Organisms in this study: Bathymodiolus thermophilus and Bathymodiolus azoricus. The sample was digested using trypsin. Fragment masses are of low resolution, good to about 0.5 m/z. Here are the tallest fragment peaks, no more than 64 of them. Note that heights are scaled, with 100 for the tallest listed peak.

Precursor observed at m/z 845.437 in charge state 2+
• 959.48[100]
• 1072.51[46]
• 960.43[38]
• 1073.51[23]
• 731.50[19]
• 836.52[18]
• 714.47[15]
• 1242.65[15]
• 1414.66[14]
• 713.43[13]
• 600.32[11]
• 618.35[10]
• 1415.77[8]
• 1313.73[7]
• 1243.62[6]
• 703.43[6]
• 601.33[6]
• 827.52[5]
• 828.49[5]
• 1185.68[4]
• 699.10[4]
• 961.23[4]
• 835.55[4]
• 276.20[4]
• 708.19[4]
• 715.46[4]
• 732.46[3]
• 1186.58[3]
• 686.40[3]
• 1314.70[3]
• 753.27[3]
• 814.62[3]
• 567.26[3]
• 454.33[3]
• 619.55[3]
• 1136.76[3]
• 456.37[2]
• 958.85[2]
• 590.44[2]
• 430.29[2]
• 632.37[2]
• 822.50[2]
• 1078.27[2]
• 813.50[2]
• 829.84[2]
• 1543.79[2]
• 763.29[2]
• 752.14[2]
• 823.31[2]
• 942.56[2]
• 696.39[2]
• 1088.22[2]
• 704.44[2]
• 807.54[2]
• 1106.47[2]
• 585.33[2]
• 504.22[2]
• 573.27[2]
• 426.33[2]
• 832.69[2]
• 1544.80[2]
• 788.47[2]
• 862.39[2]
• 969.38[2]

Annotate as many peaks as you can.
632.37: y5, 959.48: y8 +PTE, 1072.51: y9 +I, 1185.68: y10 +I, 1242.65: y11 +G, 1313.73: y12 +A, 618.35: b6, 731.50: b7 +I, 828.49: b8 +P, 1543.79: b14, 430.29: b4-H2O, 600.32: b6-H2O, 713.43: b7-H2O, 714.47: b7-NH3, 590.44: a6, 703.43: a7, 1414.66: b13 or y13, 836.52: prec-H2O^2, 619.55: b6 M+1, 715.46: b7-NH3 M+1, 732.46: b7 M+1, 960.43: y8 M+1, 1073.51: y9 M+1, 1243.62: y11 M+1, 1314.70: y12 M+1, 1544.80: b14 M+1

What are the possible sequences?
FQTAGIIPTEQDIEK - 99%

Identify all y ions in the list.
y5, y8, y9, y10, y11 and y12.

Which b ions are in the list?
b6, b7, b8 and b14.

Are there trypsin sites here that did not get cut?
None present.

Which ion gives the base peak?
m/z 959.48, ion y8, the last 8 residues (PTEQDIEK), charge 1+.